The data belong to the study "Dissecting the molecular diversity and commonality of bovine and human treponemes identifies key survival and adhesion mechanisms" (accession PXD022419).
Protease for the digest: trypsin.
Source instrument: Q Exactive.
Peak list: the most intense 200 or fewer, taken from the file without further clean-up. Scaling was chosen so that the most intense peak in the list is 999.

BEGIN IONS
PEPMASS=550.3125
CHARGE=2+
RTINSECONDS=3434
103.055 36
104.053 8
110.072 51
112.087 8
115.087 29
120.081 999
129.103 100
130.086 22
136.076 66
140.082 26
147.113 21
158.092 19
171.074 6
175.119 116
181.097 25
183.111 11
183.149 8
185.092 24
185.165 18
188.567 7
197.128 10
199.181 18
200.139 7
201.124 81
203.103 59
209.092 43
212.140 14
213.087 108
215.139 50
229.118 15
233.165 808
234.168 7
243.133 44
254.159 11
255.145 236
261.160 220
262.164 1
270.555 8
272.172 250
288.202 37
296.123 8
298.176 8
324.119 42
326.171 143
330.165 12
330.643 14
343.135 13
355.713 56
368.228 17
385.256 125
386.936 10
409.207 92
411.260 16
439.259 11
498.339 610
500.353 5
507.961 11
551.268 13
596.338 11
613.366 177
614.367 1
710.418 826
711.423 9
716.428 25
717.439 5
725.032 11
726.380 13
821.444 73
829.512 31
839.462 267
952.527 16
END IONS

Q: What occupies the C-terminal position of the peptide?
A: R, arginine.

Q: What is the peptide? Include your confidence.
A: FLEPDILPR, 99%

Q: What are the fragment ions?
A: y(1)+ at 175.119 | y(2)+ at 272.172 | y(3)+ at 385.256 | y(4)+ at 498.339 | y(5)+ at 613.366 | y(6)+ at 710.418 | y(6)++ at 355.713 | y(7)+ at 839.462 | b(2)+ at 261.160 | y(1)-NH3+ at 158.092 | y(2)-H2O+ at 254.159 | y(2)-NH3+ at 255.145 | y(3)-NH3+ at 368.228 | y(5)-NH3+ at 596.338 | y(7)-H2O+ at 821.444 | a(2)+ at 233.165 | internal PD-CO at 185.092 | internal DI-CO at 201.124 | internal PD at 213.087 | internal LE-CO at 215.139 | internal DI at 229.118 | internal LE at 243.133 | internal PDI at 326.171 | immonium R-NH3 at 112.087 | immonium F at 120.081 | a(2)+ 13C at 234.168 | b(2)+ 13C at 262.164 | y(5)+ 13C at 614.367 | y(6)+ 13C at 711.423

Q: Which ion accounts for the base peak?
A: The peak at m/z 120.081 belongs to immonium F, i.e. the immonium ion of phenylalanine.

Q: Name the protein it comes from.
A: Pyridine nucleotide-disulfide oxidoreductase (FUT82_09305, A0A0B7GWH3, Treponema phagedenis), residues 78 to 86.